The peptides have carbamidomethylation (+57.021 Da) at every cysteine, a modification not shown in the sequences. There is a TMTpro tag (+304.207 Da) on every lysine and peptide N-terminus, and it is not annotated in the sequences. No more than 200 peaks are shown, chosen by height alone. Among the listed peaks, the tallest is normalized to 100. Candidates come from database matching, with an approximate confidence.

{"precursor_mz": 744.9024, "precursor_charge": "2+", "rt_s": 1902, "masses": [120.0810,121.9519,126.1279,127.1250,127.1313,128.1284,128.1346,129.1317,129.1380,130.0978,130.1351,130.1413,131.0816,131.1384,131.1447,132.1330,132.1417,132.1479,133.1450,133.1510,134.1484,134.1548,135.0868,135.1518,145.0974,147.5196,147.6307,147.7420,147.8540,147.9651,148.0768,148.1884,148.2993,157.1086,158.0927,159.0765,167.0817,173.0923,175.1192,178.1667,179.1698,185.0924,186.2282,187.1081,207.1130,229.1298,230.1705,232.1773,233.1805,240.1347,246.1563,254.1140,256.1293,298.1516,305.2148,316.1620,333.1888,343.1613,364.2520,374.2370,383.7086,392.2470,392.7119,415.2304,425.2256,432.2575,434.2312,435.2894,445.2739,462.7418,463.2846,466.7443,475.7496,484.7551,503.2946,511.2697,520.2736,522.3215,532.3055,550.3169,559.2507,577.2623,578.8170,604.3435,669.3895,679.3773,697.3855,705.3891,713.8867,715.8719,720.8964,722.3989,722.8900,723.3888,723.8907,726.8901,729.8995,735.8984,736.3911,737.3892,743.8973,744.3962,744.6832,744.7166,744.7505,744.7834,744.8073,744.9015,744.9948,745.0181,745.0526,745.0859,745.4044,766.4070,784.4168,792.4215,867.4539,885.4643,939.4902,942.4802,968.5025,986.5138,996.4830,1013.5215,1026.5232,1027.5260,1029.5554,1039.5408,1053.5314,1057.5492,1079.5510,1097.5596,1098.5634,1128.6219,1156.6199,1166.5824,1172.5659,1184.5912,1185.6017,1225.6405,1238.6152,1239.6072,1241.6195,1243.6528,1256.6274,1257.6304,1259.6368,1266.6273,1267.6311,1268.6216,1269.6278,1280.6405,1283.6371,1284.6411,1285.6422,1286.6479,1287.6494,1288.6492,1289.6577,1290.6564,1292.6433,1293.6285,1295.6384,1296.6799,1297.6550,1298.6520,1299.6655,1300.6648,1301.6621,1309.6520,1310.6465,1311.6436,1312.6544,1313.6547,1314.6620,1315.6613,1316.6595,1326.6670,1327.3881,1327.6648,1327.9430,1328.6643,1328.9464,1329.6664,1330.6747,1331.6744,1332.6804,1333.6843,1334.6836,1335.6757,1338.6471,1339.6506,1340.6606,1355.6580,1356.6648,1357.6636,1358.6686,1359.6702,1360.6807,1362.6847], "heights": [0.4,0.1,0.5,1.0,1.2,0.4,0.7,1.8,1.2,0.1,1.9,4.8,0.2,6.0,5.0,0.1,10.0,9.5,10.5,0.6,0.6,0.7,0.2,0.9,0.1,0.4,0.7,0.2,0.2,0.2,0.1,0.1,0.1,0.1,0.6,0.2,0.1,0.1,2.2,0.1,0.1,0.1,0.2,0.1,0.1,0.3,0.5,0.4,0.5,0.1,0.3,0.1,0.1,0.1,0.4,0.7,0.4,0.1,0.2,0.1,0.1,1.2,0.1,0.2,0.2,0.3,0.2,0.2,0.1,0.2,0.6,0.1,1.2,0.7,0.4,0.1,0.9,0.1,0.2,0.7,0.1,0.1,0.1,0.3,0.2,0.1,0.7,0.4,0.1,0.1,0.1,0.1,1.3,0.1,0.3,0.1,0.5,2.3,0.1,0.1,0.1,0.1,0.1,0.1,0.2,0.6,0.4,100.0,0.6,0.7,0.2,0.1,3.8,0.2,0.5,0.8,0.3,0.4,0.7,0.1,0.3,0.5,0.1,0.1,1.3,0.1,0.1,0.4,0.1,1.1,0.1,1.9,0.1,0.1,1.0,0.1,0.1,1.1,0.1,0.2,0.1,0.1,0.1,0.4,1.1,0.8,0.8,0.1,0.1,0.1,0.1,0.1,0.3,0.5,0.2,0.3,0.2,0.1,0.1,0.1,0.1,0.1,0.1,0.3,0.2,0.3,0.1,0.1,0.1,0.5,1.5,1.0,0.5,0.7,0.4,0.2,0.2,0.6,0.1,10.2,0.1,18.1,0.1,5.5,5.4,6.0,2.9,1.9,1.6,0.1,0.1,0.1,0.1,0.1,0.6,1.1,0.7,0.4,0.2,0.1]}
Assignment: SASFSTTAVSAR [firm]
Chemical formula: C57[13C]7H106N16[15N]2O22
Calculated monoisotopic mass: 1487.7905 Da
Error: -0.1 ppm
Share of listed intensity explained: 67%
Bond coverage: 11 of 11
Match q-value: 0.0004
Source protein: Syntaxin-binding protein 1 (Stxbp1, O08599)
Protein positions: 507-518
Observed mass: 1487.790 Da
Peaks accounted for: 120.08 = imm. F | 126.13 = reporter ion | 127.13 = reporter ion | 127.13 = reporter ion | 128.13 = reporter ion | 128.13 = reporter ion | 129.13 = reporter ion | 129.14 = reporter ion | 130.14 = reporter ion | 130.14 = reporter ion | 131.14 = reporter ion | 131.14 = reporter ion | 132.14 = reporter ion | 132.15 = reporter ion | 133.15 = reporter ion | 133.15 = reporter ion | 134.15 = reporter ion | 134.15 = reporter ion | 135.15 = reporter ion | 157.11 = y1-H2O | 158.09 = y1-NH3 | 175.12 = y1 | 229.13 = y2-NH3 | 246.16 = y2 | 305.21 = intact tag | 316.16 = y3-NH3 | 333.19 = y3 | 364.25 = a1 | 392.25 = b1 | 415.23 = y4-NH3 | 432.26 = y4 | 435.29 = a2 | 445.27 = b2-H2O | 463.28 = b2 | 503.29 = y5 | 522.32 = a3 | 532.31 = b3-H2O | 550.32 = b3 | 604.34 = y6 | 669.39 = a4 | 679.38 = b4-H2O | 697.39 = b4 | 705.39 = y7 | 735.90 = precursor-H2O++ | 736.39 = precursor-NH3++ | 744.90 = precursor++ | 766.41 = b5-H2O | 784.42 = b5 | 792.42 = y8 | 867.45 = b6-H2O | 885.46 = b6 | 939.49 = y9 | 968.50 = b7-H2O | 986.51 = b7 | 1026.52 = y10 | 1027.53 = y10 M+1 | 1029.56 = a8 | 1039.54 = b8-H2O | 1057.55 = b8 | 1079.55 = y11-H2O | 1097.56 = y11 | 1098.56 = y11 M+1 | 1128.62 = a9 | 1156.62 = b9 | 1225.64 = b10-H2O | 1243.65 = b10 | 1296.68 = b11-H2O

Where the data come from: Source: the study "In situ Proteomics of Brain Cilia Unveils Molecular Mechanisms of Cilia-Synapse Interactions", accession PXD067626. The origin of the sample is Mus musculus. Experimental condition: extract: streptavidin-enriched biotinylated proteins; fraction: fraction 8. Peptides were produced with trypsin as the protease. The peptide ions were fragmented by HCD.